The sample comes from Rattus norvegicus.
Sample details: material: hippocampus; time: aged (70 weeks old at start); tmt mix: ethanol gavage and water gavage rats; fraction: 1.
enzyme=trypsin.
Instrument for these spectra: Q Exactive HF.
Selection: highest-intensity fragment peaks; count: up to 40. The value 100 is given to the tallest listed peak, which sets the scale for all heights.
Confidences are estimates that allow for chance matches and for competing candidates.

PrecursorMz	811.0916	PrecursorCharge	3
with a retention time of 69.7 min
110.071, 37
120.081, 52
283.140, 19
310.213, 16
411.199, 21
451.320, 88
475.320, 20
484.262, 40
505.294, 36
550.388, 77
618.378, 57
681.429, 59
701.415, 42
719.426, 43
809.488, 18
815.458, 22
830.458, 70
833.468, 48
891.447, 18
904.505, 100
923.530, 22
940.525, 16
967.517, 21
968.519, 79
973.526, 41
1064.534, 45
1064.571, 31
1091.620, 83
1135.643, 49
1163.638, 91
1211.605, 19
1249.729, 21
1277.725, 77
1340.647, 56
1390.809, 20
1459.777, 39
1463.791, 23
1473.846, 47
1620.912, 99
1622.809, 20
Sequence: [+304.2071]-AEITNAC[+57.0215]FEPANQMVK[+304.2071]
Posterior probability: 99%
Not ruled out: none
Modified residues: a TMTpro tag on the N-terminus, carbamidomethylation on C7 and a TMTpro tag on K16
Elemental formula: C93[13C]14H173N23[15N]4O32S2
Calculated monoisotopic mass: 2430.2532 Da
Matched intensity: 51%
Cleavages seen: 13 of 15
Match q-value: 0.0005
Cleavage: one end was not made by the enzyme
Order not shown by the fragments: A1-E2, P10-A11
Ion assignments: [(451.320, "y1"), (550.388, "y2"), (681.429, "y3"), (809.488, "y4"), (923.530, "y5"), (1091.620, "y7"), (505.294, "b2"), (618.378, "b3"), (719.426, "b4"), (833.468, "b5"), (904.505, "b6"), (1064.534, "b7"), (1211.605, "b8"), (1340.647, "b9"), (701.415, "b4-H2O"), (815.458, "b5-H2O"), (283.140, "PAN internal"), (411.199, "PANQ internal"), (120.081, "immonium F")]